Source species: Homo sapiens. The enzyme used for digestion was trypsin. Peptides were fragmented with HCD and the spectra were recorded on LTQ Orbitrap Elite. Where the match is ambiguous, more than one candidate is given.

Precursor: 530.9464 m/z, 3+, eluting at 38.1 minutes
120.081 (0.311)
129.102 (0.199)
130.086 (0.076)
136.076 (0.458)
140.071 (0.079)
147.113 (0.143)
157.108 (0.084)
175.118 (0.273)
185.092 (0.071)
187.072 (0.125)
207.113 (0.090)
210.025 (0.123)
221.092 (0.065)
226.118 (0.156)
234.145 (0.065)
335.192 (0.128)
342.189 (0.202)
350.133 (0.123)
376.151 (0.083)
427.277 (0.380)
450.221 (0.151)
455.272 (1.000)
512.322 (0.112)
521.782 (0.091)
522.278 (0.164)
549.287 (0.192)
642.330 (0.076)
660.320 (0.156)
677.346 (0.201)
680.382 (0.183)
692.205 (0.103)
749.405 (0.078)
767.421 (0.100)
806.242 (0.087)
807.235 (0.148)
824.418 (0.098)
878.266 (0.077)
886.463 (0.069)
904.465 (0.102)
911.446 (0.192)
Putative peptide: RANLPQSFQVDTSK
Confidence in the match: 99%
Alternative assignments: none close
Modifications: none
Theoretical neutral mass: 1589.8162 Da
Error: +0.8 ppm
Backbone bonds with an ion: 10 of 13
Protein: Filamin-A (FLNA, P21333)
Position in protein: 1464-1477
Taxon: Homo sapiens
Specificity: one end was not made by the enzyme
Stretches of unproven order: R1-N3, P5-Q6
Explained peaks: [(147.113, "y1"), (234.145, "y2"), (335.192, "y3"), (450.221, "y4"), (549.287, "y5"), (677.346, "y6"), (824.418, "y7"), (911.446, "y8"), (342.189, "b3"), (455.272, "b4"), (680.382, "b6"), (767.421, "b7"), (521.782, "b9++"), (129.102, "y1-H2O"), (130.086, "y1-NH3"), (660.320, "y6-NH3"), (749.405, "b7-H2O"), (427.277, "a4"), (226.118, "internal PQ"), (120.081, "imm F")]